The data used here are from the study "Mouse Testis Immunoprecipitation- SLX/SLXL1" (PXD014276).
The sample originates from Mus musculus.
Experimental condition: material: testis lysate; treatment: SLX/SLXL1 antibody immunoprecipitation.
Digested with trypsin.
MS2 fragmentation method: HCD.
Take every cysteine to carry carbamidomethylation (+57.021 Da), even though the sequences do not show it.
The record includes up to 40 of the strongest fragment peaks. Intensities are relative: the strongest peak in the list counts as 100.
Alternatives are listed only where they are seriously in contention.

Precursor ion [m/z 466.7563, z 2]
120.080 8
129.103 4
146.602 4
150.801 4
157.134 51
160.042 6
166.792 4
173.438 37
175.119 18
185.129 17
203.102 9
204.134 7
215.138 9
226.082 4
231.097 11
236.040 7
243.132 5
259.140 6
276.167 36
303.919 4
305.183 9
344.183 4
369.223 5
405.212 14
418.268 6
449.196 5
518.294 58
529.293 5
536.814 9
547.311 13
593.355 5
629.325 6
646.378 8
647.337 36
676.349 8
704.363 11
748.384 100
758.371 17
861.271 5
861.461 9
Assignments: y1 +R (175.119), y2 +T (276.167), y3 +E (405.212), y4 +L (518.294), y5 +E (647.337), y6 +T (748.384), y7 +L (861.461), b2 +AL (185.129), y2-NH3 (259.140), y5-H2O (629.325), a2 (157.134), internal TE-CO (203.102), internal LT (215.138), internal TE (231.097), internal EL (243.132), internal LTE (344.183)
Proposed sequence: ALTELETR (confidence 0.99)
Matched intensity: 66%
Cleavages seen: 7 of 7
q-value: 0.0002
Protein match: Centrosomal protein of 120 kDa (Cep120, Q7TSG1)
Position in protein: 718-725
Organism: Mus musculus
Observed mass: 931.498 Da
Residues whose order the peaks leave open: none